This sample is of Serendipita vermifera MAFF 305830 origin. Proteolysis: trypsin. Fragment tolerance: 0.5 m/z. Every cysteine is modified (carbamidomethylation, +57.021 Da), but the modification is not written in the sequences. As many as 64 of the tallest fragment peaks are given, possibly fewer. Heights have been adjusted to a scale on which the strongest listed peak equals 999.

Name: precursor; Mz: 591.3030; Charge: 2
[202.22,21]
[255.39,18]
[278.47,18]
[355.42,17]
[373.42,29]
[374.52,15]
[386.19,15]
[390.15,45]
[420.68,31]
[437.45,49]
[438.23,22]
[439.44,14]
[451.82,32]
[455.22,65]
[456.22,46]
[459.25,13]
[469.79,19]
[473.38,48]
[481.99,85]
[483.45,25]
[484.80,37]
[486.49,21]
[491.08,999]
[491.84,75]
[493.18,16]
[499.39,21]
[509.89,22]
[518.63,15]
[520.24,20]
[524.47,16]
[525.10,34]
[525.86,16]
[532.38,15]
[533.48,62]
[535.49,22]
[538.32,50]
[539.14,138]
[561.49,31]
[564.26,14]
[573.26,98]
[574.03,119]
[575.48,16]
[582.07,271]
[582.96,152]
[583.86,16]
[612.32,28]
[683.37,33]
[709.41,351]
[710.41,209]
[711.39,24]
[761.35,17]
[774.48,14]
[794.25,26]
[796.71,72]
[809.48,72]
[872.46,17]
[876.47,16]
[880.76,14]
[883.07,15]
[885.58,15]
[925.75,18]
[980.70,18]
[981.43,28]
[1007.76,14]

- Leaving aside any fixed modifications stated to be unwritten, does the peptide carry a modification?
  No, there is none to report.

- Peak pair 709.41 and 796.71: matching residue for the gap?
  They sit 87.30 apart, and that matches serine (S) (residue mass 87.03).

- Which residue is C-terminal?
  Arginine (R).

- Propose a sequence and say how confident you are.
  1. SNPSSPPAAPTR (99%)

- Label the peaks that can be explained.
  b2 (202.22), y3 (373.42), b5-H2O (455.22), b5 (473.38), y10-H2O²⁺ (481.99), y10²⁺ (491.08), y11-H2O²⁺ (539.14), precursor-H2O²⁺ (582.07), y6 (612.32), y7 (709.41), y7 iso1 (710.41), y8 (796.71), b9 (809.48)